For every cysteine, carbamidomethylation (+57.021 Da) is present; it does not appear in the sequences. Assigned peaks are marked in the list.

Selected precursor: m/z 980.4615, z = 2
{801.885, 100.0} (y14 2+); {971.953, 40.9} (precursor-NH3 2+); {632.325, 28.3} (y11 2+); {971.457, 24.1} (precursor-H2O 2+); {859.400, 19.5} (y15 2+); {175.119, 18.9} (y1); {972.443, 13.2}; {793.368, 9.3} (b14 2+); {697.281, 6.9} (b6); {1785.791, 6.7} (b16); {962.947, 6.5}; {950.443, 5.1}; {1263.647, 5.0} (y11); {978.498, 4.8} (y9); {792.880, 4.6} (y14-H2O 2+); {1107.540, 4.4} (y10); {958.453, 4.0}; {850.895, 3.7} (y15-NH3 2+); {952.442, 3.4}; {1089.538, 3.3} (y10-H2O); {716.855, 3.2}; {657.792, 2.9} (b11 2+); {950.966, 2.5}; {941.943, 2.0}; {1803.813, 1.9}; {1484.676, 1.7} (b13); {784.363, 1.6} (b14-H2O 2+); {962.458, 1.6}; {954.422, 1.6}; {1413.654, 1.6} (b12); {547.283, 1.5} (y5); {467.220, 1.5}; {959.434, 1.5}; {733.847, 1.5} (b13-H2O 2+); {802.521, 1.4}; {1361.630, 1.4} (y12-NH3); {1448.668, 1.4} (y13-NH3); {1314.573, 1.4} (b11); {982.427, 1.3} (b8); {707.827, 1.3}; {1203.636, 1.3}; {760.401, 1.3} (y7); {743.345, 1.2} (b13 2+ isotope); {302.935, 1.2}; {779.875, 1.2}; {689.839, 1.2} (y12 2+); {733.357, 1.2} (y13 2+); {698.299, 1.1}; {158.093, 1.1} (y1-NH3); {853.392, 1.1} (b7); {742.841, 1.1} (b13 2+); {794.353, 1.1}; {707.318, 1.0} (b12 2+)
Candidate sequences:
1. LEDHSDREAFNVATAER 99%
Mods: none | Formula: C81H126N26O31 | Monoisotopic mass: 1958.9082 Da | Precursor mass error: +0.1 ppm | Bonds covered: 13 of 16 | Protein match: Phosphoribosylglycinamide formyltransferase (purN, Q0RRJ5) | Location: 60-76 | Precursor neutral mass: 1958.908 Da | Order not shown by the fragments: L1-E2, A9-F10, A15-E16

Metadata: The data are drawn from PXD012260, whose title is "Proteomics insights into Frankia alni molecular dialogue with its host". This one is from Frankia alni ACN14a. Sample details: strain: ACN14a. Protease for the digest: trypsin. Which instrument? Q Exactive.